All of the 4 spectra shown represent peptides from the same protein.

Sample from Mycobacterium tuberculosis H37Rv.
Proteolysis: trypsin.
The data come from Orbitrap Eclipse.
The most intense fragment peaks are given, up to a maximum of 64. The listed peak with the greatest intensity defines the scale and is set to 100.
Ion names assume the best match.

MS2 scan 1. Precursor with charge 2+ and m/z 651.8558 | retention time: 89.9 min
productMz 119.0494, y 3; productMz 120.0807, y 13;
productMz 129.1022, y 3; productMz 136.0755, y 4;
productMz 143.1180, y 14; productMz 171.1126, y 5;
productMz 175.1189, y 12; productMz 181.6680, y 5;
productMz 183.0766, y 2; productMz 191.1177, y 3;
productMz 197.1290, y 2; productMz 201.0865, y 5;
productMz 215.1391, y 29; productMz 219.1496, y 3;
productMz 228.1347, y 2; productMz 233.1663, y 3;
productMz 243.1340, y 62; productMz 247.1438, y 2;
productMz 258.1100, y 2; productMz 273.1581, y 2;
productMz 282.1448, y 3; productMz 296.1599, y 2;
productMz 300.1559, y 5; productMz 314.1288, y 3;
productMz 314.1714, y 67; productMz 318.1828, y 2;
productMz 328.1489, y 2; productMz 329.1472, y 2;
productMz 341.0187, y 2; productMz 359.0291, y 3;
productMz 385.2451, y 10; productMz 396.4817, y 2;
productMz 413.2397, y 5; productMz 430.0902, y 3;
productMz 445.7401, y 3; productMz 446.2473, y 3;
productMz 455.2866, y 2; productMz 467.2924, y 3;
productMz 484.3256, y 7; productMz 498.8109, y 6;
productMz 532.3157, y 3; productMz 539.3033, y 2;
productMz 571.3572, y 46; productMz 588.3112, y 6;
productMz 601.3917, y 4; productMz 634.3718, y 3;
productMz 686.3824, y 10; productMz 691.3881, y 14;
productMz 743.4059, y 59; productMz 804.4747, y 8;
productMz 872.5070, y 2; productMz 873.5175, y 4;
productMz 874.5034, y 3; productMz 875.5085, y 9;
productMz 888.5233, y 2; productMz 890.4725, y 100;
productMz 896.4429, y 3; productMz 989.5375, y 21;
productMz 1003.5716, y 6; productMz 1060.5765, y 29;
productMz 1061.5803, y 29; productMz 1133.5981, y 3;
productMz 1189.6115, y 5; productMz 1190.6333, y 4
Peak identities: y1 +R (175.1189), y4 +PLV (484.3256), y5 +S (571.3572), y6 +D (686.3824), y7 +G (743.4059), y8 +F (890.4725), y8 2+ (445.7401), y9 +V (989.5375), y10 +A (1060.5765), y11 +E (1189.6115), b2 +LE (243.1340), b3 +A (314.1714), b4 +V (413.2397), y4-NH3 (467.2924), b3-H2O (296.1599), a2 (215.1391), a4 (385.2451), internal AV-CO (143.1180), internal AV (171.1126), internal EA-H2O (183.0766), internal EA (201.0865), internal VF-CO (219.1496), internal VF (247.1438), internal EAV-H2O (282.1448), internal EAV (300.1559), internal AVF (318.1828), imm(F) (120.0807), y10 iso1 (1061.5803)
Interpretation: LEAVFGDSPLVR
Estimated probability: 0.99
Other possibilities: none close

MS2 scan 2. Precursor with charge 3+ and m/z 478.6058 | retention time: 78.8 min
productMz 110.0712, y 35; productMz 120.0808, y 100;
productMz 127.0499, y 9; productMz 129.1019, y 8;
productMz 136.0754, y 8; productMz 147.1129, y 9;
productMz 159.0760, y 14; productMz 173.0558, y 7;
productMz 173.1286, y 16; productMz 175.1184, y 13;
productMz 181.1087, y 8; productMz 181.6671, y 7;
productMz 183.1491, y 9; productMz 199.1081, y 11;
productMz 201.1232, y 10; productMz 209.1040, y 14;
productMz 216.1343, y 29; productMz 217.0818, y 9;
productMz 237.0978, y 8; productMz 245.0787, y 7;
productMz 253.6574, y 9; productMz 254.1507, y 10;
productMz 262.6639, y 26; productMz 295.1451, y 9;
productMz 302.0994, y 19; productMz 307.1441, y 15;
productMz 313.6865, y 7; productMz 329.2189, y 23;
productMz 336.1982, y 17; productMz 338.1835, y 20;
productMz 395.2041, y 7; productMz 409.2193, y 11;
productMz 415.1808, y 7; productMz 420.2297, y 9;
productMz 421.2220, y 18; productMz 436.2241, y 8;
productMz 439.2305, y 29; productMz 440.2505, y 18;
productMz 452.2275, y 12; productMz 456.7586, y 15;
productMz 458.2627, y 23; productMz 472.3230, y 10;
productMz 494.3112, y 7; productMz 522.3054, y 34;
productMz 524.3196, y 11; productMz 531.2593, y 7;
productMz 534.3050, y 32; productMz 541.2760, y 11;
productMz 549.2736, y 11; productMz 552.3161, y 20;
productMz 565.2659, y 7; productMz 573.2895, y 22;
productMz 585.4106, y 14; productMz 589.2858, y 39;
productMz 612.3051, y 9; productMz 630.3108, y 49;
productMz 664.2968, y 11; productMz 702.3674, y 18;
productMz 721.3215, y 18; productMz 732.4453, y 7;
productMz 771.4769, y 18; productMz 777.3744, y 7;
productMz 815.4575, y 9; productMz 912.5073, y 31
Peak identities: y1 +R (175.1184), y2 +Y (338.1835), y3 +N (452.2275), y4 +H (589.2858), y4 2+ (295.1451), y5 +L (702.3674), y6 +L (815.4575), y7 +P (912.5073), y7 2+ (456.7586), b2 +HA (209.1040), b4 +SL (409.2193), b5 +L (522.3054), b7 +PL (732.4453), a2 (181.1087), a5 (494.3112), imm(H) (110.0712), imm(Y) (136.0754)
Interpretation: HASLLPLLHNYR
Estimated probability: 0.99
Other possibilities: none close

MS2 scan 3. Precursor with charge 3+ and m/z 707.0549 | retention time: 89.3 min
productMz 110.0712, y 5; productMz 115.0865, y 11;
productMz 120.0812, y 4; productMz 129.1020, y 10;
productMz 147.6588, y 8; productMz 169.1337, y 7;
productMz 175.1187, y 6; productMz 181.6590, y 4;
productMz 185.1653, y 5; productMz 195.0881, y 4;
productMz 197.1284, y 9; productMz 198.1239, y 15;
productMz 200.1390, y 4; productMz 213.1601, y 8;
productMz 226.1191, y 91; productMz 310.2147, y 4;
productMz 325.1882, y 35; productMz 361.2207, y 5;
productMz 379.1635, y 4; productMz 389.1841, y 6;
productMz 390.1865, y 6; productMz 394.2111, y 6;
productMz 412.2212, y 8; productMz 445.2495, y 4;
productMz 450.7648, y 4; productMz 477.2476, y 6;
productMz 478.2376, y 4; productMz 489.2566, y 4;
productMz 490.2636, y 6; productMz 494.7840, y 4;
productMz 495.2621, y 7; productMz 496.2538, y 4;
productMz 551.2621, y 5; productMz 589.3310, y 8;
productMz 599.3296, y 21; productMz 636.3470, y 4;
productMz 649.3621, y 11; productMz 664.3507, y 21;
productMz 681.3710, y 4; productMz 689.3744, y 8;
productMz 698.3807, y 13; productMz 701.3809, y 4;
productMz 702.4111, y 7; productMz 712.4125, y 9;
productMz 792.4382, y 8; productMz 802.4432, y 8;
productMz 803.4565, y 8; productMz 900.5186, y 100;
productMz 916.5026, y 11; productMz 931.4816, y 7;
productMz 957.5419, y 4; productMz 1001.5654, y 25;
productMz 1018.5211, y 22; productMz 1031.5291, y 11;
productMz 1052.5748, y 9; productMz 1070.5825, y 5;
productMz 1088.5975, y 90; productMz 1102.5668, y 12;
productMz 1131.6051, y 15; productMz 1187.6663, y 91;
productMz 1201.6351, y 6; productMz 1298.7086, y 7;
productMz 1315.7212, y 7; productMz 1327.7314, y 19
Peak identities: y1 +R (175.1187), y7 (802.4432), y8 +E (931.4816), y9 +S (1018.5211), y10 +I (1131.6051), y12 +PV (1327.7314), b2 +HG (195.0881), b5 +IEN (551.2621), b7 +LK (792.4382), b8 2+ +P (445.2495), b9 2+ +V (494.7840), y6-NH3 (698.3807), parent-NH3 3+ (701.3809), imm(H) (110.0712)
Interpretation: HGIENLKPVISESLQEVAR
Estimated probability: 0.99
Other possibilities: none close

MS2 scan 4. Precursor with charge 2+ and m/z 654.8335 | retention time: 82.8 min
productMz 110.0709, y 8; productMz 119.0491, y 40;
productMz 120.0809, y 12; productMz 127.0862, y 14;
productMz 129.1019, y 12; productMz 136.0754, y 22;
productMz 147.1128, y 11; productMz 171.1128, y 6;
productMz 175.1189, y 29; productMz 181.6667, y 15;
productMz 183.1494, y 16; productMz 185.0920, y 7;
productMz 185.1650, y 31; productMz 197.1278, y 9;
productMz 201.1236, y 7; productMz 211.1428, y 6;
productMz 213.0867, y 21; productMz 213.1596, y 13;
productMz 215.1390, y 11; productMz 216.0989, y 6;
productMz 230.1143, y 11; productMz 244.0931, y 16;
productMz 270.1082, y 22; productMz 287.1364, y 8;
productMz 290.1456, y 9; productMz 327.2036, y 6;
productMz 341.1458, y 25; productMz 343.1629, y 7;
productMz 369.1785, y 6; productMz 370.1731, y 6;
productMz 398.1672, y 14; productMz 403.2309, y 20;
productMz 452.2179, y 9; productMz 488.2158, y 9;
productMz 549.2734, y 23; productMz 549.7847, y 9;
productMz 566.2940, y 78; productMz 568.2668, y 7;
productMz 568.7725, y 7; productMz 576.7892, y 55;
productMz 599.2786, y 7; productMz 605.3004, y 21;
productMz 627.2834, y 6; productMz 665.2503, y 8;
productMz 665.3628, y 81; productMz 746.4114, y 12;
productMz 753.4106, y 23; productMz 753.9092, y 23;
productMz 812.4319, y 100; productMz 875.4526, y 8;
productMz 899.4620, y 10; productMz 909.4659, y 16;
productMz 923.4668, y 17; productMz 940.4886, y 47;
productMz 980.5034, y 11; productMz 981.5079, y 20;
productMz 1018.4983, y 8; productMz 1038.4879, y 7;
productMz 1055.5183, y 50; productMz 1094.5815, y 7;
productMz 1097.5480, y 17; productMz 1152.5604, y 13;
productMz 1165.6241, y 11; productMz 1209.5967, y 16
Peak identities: y1 +R (175.1189), y2 +D (290.1456), y3 +L (403.2309), y4 +Y (566.2940), y5 +V (665.3628), y6 +F (812.4319), y7 +Q (940.4886), y8 +D (1055.5183), y9 +P (1152.5604), y9 2+ (576.7892), y10 +G (1209.5967), y10 2+ (605.3004), b4 (369.1785), y4-NH3 (549.2734), y7-NH3 (923.4668), y8-NH3 (1038.4879), b6-NH3 (627.2834), a2 (129.1019), internal PD-CO (185.0920), internal PD (213.0867), internal DQ-CO (216.0989), internal DQ (244.0931), internal GPD (270.1082), internal PDQ (341.1458), internal GPDQ (398.1672), internal PDQF (488.2158), imm(F) (120.0809), imm(Y) (136.0754)
Interpretation: VGPDQFVYLDR
Estimated probability: 0.99
Other possibilities: none close
Probable second peptide in the scan: IVNEPTAAALAYGLDKGEK, charge 3, m/z 654.02; its peaks: y1 (147.1128), b2 (213.1596), b3 (327.2036), y7 (746.4114), y8 (909.4659), y9 (980.5034)

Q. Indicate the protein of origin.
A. Carboxylic acid reductase (car, Q50631).

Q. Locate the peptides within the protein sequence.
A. VGPDQFVYLDR (490-500), LEAVFGDSPLVR (518-529), HGIENLKPVISESLQEVAR (556-574), HASLLPLLHNYR (1105-1116).

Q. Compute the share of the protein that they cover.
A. covered=54; length=1168 residues; coverage=5%